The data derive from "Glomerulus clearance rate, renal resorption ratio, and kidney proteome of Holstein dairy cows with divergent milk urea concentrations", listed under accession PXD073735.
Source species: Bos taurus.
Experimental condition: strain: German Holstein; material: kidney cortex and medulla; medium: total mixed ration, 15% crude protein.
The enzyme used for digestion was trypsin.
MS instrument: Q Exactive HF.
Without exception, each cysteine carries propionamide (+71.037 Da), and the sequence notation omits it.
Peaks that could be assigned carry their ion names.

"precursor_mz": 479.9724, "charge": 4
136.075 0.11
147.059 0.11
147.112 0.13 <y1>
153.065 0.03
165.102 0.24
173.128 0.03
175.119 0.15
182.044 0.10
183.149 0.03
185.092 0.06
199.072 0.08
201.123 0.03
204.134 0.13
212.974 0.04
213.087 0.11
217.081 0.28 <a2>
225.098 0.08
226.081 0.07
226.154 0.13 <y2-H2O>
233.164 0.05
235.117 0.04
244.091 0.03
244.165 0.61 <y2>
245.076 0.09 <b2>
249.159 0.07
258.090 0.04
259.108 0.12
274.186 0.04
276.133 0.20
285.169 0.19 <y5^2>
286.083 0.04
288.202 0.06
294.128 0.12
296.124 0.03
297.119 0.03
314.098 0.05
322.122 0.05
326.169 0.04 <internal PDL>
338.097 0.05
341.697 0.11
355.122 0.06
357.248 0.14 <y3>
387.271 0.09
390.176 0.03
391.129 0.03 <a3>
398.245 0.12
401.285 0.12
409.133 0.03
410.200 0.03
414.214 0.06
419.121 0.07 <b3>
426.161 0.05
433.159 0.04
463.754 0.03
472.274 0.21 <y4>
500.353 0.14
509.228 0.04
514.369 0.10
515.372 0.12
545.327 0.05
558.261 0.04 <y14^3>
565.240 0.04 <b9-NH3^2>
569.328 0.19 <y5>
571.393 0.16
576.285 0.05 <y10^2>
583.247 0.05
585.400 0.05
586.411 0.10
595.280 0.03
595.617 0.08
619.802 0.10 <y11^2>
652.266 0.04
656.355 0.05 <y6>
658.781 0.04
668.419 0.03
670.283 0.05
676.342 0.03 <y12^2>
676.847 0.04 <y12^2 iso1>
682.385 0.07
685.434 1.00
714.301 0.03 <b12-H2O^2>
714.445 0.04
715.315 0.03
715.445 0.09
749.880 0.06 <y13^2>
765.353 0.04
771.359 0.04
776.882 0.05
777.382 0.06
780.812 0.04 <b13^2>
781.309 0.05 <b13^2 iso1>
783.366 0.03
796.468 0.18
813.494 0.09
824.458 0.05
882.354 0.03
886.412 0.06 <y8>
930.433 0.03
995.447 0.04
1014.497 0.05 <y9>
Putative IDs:
1. N[+0.9840]ECFLSHKDDSPDLPK (0.98)
Elemental formula: C82H125N21O30S
Monoisotopic mass: 1915.8622 Da
Precursor mass error: -0.9 ppm
Cleavages seen: 13 of 15
Source protein: Albumin (ALB, P02769)
Neutral mass: 1915.860 Da
Stretches of unproven order: N1-E2